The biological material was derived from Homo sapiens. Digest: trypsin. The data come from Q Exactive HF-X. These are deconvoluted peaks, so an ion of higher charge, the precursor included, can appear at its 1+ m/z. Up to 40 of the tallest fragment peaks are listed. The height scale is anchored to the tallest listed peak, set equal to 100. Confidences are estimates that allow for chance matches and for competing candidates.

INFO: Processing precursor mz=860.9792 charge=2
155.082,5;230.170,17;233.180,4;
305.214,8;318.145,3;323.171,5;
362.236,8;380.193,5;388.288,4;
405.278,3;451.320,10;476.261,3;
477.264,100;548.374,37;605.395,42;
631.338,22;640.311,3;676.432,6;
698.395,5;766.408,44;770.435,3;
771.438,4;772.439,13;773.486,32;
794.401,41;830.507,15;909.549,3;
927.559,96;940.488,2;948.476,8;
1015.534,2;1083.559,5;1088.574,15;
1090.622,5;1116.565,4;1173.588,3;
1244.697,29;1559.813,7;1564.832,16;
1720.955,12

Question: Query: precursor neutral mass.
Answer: From (m/z − 1.00728) × 2 we get 1719.944 Da.

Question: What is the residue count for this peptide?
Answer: It has 12 residues.

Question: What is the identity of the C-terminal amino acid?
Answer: Lysine, symbol K.

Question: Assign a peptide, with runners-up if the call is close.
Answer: [+304.2071]-GDPGYPGPAGPK[+304.2071], 99%

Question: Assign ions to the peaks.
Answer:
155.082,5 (internal PG);230.170,17 (none);233.180,4 (none);
305.214,8 (tag ion);318.145,3 (internal PGY);323.171,5 (internal PGPA);
362.236,8 (b1);380.193,5 (internal PGPAG);388.288,4 (none);
405.278,3 (none);451.320,10 (y1);476.261,3 (none);
477.264,100 (b2);548.374,37 (y2);605.395,42 (y3);
631.338,22 (b4);640.311,3 (none);676.432,6 (y4);
698.395,5 (none);766.408,44 (a5);770.435,3 (none);
771.438,4 (none);772.439,13 (none);773.486,32 (y5);
794.401,41 (b5);830.507,15 (y6);909.549,3 (none);
927.559,96 (y7);940.488,2 (none);948.476,8 (b7);
1015.534,2 (none);1083.559,5 (none);1088.574,15 (a9);
1090.622,5 (y8);1116.565,4 (b9);1173.588,3 (b10);
1244.697,29 (y10);1559.813,7 (none);1564.832,16 (none);
1720.955,12 (p)

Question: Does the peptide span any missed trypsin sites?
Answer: No missed sites.